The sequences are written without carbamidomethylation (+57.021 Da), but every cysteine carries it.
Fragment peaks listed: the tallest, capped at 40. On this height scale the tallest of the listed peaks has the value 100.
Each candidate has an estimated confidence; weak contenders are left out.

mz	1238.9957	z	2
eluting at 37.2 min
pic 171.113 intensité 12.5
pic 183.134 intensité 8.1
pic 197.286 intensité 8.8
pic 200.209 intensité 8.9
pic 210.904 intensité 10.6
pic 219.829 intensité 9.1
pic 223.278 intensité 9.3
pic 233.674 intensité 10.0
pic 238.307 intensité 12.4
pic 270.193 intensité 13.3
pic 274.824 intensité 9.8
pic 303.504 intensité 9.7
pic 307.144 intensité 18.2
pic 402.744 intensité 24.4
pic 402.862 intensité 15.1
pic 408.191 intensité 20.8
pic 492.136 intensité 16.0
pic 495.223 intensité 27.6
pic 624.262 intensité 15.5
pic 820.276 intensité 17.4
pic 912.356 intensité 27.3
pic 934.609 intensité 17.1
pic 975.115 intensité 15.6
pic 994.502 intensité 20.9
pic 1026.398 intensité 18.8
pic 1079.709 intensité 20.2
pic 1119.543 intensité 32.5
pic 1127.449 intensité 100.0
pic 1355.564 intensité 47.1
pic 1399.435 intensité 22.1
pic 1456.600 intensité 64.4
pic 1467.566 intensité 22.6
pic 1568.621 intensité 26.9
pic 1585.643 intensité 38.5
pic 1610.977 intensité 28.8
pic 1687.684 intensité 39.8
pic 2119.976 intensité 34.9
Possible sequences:
1. GIDCSEETETDLTNCQESTCK - 0.99
Modifications: only the fixed ones | Backbone bonds with an ion: 11 of 20 | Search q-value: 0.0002 | Protein match: EGF-like domain-containing protein (G4VMM4) | Protein positions: 105-125 | Taxon: Schistosoma mansoni | Observed mass: 2475.977 Da | Order not fixed by the main ion series: G1-I2, D3-T8, D11-L12, C15-Q16, C20-K21
Labelled peaks:
pic 171.113 intensité 12.5 = b2
pic 183.134 intensité 8.1 = ?
pic 197.286 intensité 8.8 = ?
pic 200.209 intensité 8.9 = ?
pic 210.904 intensité 10.6 = ?
pic 219.829 intensité 9.1 = ?
pic 223.278 intensité 9.3 = ?
pic 233.674 intensité 10.0 = ?
pic 238.307 intensité 12.4 = ?
pic 270.193 intensité 13.3 = ?
pic 274.824 intensité 9.8 = ?
pic 303.504 intensité 9.7 = ?
pic 307.144 intensité 18.2 = y2
pic 402.744 intensité 24.4 = ?
pic 402.862 intensité 15.1 = ?
pic 408.191 intensité 20.8 = y3
pic 492.136 intensité 16.0 = internal-DCSE
pic 495.223 intensité 27.6 = y4
pic 624.262 intensité 15.5 = y5
pic 820.276 intensité 17.4 = ?
pic 912.356 intensité 27.3 = y7
pic 934.609 intensité 17.1 = ?
pic 975.115 intensité 15.6 = ?
pic 994.502 intensité 20.9 = ?
pic 1026.398 intensité 18.8 = y8
pic 1079.709 intensité 20.2 = ?
pic 1119.543 intensité 32.5 = ?
pic 1127.449 intensité 100.0 = y9
pic 1355.564 intensité 47.1 = y11
pic 1399.435 intensité 22.1 = ?
pic 1456.600 intensité 64.4 = y12
pic 1467.566 intensité 22.6 = ?
pic 1568.621 intensité 26.9 = y13-NH3
pic 1585.643 intensité 38.5 = y13
pic 1610.977 intensité 28.8 = ?
pic 1687.684 intensité 39.8 = ?
pic 2119.976 intensité 34.9 = ?

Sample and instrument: The biological material was derived from Schistosoma mansoni. Sample conditions: material: esophageal fragment; time: adult, 45 days after mouse infection. Protein cleavage by trypsin.